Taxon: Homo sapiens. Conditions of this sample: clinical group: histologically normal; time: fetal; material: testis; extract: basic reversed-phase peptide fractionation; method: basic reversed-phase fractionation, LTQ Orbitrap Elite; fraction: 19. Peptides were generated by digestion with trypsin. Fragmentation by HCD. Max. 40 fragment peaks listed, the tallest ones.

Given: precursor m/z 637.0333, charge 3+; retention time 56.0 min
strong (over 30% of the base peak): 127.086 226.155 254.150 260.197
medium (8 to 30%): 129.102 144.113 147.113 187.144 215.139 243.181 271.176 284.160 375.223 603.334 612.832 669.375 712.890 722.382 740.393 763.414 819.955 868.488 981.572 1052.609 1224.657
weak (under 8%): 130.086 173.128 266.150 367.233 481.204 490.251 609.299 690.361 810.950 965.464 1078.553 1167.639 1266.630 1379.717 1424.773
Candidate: (carb)-KVLTSLGDAIKHLDDLK
Reliability: firm
Modifications: carbamylation on the N-terminus
Molecular formula: C84H145N23O27
Theoretical neutral mass: 1908.0680 Da
Backbone bonds with an ion: 15 of 16
From protein: Hemoglobin subunit gamma-2 (HBG2, P69892)
Precursor neutral mass: 1908.078 Da
Assigned peaks: b2-H2O^2+ (127.086), y1-H2O (129.102), y1-NH3 (130.086), a1 (144.113), y1 (147.113), int LT-CO (187.144), int LT (215.139), a2 (243.181), b2-NH3 (254.150), y2 (260.197), b2 (271.176), b3-NH3 (367.233), y3 (375.223), int HLDD (481.204), y4 (490.251), y5 (603.334), y11^2+ (612.832), y12^2+ (669.375), y13^2+ (712.890), y6-H2O (722.382), y6 (740.393), y14^2+ (763.414), y15-H2O^2+ (810.950), y15^2+ (819.955), y7 (868.488), y8 (981.572), y9 (1052.609), y10 (1167.639), y11 (1224.657), y13 (1424.773)